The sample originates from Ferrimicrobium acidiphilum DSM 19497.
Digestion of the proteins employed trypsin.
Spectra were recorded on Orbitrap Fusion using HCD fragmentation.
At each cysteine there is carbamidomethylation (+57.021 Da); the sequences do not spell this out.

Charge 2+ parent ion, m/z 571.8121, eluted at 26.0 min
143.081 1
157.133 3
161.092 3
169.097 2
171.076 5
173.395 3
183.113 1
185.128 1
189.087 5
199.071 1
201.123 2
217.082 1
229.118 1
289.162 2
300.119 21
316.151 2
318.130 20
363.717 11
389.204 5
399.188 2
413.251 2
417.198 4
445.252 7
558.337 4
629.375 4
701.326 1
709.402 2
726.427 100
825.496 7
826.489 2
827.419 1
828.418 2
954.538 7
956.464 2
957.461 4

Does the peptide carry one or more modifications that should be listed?
No, none.

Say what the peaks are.
289.162 (y3); 445.252 (y5); 558.337 (y6); 629.375 (y7); 726.427 (y8); 363.717 (y8²⁺); 825.496 (y9); 413.251 (y9²⁺); 954.538 (y10); 189.087 (b2); 318.130 (b3); 417.198 (b4); 709.402 (y8-NH3); 171.076 (b2-H2O); 300.119 (b3-H2O); 399.188 (b4-H2O); 161.092 (a2); 389.204 (a4); 157.133 (int. AI-CO); 169.097 (int. PA); 185.128 (int. AI); 199.071 (int. SE-H2O); 201.123 (int. EV-CO); 217.082 (int. SE); 229.118 (int. EV); 316.151 (int. SEV)

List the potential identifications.
TSEVPAIGVGGR
Reliability: 0.99

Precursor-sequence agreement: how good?
By calculation the m/z is 571.8118, which means an error of +0.4 ppm.

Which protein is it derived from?
D-glycero-alpha-D-manno-heptose 1-phosphate guanylyltransferase (hddC2, A0A0D8FXH3), residues 692 to 703.

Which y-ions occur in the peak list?
y3, y5, y6, y7, y8, y9 and y10.